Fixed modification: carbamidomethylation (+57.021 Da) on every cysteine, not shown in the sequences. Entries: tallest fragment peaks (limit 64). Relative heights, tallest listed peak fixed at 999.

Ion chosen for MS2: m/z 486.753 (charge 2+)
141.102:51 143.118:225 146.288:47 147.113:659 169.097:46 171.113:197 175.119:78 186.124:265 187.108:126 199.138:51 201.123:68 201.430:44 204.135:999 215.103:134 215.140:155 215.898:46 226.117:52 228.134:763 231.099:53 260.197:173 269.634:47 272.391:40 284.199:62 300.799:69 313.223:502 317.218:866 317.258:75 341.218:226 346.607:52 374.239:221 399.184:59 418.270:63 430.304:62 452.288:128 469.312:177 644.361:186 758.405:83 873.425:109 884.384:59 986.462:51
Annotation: y1 at 147.113, a2 at 187.108, y4-NH3 2+ at 201.123, b2 at 215.103, y3 at 317.218, internal PETA at 399.184, y4 at 418.270, y6 at 644.361, y7 at 758.405, y8 at 873.425
Candidates, best first:
* VDNPETAVK - 99%
Modified residues: none
Chemical formula: C41H69N11O16
Monoisotopic mass: 971.4924 Da
Intensity explained: 32%
Backbone bonds with an ion: 6 of 8
Precursor neutral mass: 971.491 Da
Order taken from the database: P4-E5, A7-V8

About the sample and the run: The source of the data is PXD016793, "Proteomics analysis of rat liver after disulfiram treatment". Species sampled: Rattus norvegicus. Recorded for this sample: strain: Sprague-Dawley; material: liver; treatment: none (standard diet alone); dose: 0 mg/kg body weight; medium: standard diet; time: 12 weeks. Digested with trypsin. MS2 spectra: HCD, acquired on Q Exactive.